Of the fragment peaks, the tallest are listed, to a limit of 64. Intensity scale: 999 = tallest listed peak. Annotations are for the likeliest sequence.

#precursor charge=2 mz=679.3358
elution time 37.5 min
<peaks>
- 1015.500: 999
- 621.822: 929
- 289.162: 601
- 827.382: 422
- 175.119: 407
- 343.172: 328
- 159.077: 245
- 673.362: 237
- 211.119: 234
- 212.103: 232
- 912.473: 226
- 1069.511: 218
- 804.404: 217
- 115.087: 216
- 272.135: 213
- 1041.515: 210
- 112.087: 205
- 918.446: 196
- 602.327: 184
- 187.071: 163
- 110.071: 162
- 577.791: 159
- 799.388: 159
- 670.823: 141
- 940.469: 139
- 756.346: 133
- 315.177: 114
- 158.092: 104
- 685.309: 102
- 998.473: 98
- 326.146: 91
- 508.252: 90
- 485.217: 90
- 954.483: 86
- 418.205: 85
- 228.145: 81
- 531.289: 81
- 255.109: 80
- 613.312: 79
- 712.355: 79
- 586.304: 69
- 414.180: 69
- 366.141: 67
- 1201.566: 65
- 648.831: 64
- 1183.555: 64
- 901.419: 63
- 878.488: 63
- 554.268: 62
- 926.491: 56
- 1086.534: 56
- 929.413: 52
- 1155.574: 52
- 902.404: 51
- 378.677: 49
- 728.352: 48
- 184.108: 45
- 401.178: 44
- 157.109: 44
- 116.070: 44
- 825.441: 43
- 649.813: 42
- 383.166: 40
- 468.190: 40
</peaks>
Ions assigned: -
ID: unknown

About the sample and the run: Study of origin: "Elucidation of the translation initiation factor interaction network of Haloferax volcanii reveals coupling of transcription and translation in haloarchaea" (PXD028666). Sample organism: Haloferax volcanii. Recorded for this sample: material: cytoplasmic extract, nickel affinity eluate; extract: His6-tag co-affinity isolation, tryptic digest. Proteolysis: trypsin. Data were collected with HCD fragmentation on LTQ Orbitrap Velos.